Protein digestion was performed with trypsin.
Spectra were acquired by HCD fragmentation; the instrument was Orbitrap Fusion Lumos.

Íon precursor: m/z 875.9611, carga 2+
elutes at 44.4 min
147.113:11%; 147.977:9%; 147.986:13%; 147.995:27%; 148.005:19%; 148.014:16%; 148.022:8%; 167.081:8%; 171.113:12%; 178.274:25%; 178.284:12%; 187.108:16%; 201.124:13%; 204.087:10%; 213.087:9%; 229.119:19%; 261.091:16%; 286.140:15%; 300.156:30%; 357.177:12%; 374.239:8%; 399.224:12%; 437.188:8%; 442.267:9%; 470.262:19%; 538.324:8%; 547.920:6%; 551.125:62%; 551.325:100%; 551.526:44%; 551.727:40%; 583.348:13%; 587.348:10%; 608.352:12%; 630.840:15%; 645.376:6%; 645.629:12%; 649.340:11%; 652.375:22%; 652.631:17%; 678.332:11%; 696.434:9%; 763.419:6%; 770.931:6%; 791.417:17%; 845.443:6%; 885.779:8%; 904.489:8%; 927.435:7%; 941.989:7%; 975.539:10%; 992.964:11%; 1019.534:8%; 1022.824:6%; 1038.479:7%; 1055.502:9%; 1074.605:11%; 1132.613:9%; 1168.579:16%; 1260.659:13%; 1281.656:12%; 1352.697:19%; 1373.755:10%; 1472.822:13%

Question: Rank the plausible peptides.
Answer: LGEVALLQGNHQIVEM [near certain]

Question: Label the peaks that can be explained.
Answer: 300.156 b3; 470.262 b5; 1352.697 y12; 261.091 y2-H2O; 1168.579 y10; 286.140 GEV internal; 630.840 b12++; 583.348 b6; 1472.822 b14; 399.224 b4; 357.177 GEVA internal; 171.113 b2; 1281.656 y11; 1373.755 b13; 1055.502 y9; 1132.613 b11; 696.434 b7; 442.267 a5; 437.188 QGNH internal; 927.435 y8